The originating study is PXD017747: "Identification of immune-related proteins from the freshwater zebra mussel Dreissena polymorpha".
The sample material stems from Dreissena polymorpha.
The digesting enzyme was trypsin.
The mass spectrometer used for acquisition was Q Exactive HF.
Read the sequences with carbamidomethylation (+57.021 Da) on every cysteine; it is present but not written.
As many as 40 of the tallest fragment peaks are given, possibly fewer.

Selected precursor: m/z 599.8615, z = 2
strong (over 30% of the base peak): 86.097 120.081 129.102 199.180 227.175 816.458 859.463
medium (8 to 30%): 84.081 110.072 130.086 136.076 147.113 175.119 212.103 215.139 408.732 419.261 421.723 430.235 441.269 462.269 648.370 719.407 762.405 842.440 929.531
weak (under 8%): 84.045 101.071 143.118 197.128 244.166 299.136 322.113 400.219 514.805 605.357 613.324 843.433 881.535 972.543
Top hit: LIIPNSVSK[+43.0058]GK
Assignment confidence: 0.80
Marked peaks: Imm-K-NH3 = 84.08 | Imm-L/I = 86.10 | y1-H2O = 129.10 | y1-NH3 = 130.09 | y1 = 147.11 | a2 = 199.18 | internal PN = 212.10 | b2 = 227.18 | internal PNS = 299.14 | y8-NH3²⁺ = 421.72 | y8²⁺ = 430.24 | y4 = 462.27 | y6 = 648.37 | y7 = 762.41 | y8-NH3 = 842.44 | y8 = 859.46 | y9 = 972.54